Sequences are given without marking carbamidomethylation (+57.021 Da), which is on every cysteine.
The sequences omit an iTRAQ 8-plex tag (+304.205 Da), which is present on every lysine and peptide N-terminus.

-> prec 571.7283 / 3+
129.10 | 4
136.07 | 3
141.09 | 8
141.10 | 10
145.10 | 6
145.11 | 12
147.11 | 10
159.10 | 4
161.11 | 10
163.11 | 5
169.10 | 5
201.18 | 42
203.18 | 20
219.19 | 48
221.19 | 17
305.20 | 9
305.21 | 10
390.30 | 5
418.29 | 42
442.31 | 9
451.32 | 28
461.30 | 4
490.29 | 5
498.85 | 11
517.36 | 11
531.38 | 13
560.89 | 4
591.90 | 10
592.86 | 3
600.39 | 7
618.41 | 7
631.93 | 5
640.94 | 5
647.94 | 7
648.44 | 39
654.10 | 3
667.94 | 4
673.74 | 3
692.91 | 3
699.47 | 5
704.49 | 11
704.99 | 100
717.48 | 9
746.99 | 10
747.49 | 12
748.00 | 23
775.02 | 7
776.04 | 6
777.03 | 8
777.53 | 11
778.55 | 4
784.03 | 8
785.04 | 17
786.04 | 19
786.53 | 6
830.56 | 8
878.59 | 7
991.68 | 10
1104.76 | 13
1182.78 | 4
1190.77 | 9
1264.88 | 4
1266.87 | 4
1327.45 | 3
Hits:
1) ILSVIKK: confident
Calculated mass: 1712.1692 Da | Cleavages seen: 6 of 6 | Measured neutral mass: 1712.163 Da | Order not shown by the fragments: none
Ions assigned:
mz,ion
451.32,y1+
442.31,y2++
498.85,y3++
591.90,y5++
648.44,y6++
418.29,b1+
531.38,b2+
618.41,b3+
717.48,b4+
830.56,b5+
631.93,b6++
600.39,b3-H2O+
699.47,b4-H2O+
390.30,a1+
305.21,cleaved tag

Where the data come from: Sample: Phaeodactylum tricornutum. Sample conditions: material: cells; fraction: fraction 2. Data acquired on LTQ Orbitrap Velos.